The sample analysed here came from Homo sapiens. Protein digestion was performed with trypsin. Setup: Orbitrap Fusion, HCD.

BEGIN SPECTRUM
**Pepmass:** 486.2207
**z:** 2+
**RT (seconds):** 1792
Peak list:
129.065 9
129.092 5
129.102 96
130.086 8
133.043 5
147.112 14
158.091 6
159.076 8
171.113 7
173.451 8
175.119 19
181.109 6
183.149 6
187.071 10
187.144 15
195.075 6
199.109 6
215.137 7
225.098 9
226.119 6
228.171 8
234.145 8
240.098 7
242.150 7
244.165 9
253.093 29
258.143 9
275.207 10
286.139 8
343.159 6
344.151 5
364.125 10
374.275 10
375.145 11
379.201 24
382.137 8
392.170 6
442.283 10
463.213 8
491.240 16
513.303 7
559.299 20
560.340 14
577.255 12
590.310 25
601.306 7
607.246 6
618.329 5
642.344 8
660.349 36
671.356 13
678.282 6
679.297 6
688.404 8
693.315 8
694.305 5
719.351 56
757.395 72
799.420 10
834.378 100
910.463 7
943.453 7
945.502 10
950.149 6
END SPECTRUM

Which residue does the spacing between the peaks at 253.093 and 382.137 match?
Gap of 129.044 observed, consistent with residue mass 129.043 for glutamate (E).

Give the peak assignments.
133.043 → C(cam) immonium
158.091 → y1-NH3
175.119 → y1
225.098 → a2
253.093 → b2
364.125 → b3-H2O
375.145 → y3-NH3
382.137 → b3
392.170 → y3
491.240 → y4
590.310 → y5
719.351 → y6
834.378 → y7

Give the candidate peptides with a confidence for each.
HDEVVC[+57.0215]GR
Probability: 0.99
Not ruled out: none

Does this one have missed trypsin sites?
It has none.